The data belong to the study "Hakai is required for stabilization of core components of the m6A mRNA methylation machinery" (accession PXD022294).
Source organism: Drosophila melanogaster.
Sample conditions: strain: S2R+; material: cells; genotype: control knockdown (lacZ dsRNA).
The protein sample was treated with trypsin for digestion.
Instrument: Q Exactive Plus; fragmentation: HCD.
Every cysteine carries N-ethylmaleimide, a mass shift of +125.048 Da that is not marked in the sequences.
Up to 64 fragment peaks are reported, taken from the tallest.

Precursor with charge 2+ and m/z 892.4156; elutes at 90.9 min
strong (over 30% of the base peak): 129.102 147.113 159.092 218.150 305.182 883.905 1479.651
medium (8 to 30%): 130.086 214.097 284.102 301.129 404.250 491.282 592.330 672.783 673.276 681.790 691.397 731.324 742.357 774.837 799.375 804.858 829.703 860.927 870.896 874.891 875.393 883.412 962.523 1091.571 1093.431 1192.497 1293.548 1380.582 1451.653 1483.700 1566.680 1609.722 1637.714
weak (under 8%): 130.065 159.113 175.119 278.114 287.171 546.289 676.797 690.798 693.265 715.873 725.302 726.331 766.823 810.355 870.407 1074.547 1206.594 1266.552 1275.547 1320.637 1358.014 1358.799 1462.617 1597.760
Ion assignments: 147.11: y1+ +K | 218.15: y2+ +A | 305.18: y3+ +S | 404.25: y4+ +V | 491.28: y5+ +S | 592.33: y6+ +T | 691.40: y7+ +V | 962.52: y9+ +RD | 1091.57: y10+ +E | 546.29: y10++ | 1206.59: y11+ +D | 1320.64: y12+ +N | 1483.70: y13+ +Y | 742.36: y13++ | 799.38: y14++ +N | 301.13: b2+ +WN | 693.27: b5+ +YND | 1093.43: b8+ +ERD | 1192.50: b9+ +V | 1293.55: b10+ +T | 1380.58: b11+ +S | 690.80: b11++ | 1479.65: b12+ +V | 1566.68: b13+ +S | 1637.71: b14+ +A | 129.10: y1-H2O+ | 130.09: y1-NH3+ | 287.17: y3-H2O+ | 1074.55: y10-NH3+ | 284.10: b2-NH3+ | 1275.55: b10-H2O+ | 681.79: b11-H2O++ | 1462.62: b12-NH3+ | 731.32: b12-H2O++ | 774.84: b13-H2O++ | 810.36: b14-H2O++ | 1451.65: a12+ | 1609.72: a14+ | 883.41: prec-H2O++ | 883.91: prec-NH3++ | 278.11: internal NY | 159.09: imm W
Interpretation: WNYNDERDVTSVSAK [confident, 99%]
Mods: none | Chemical formula: C76H114N22O28 | Calculated mass: 1782.8173 Da | Matched intensity: 83% | Bonds covered: 13 of 14 | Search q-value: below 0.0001 | Order taken from the database: R7-D8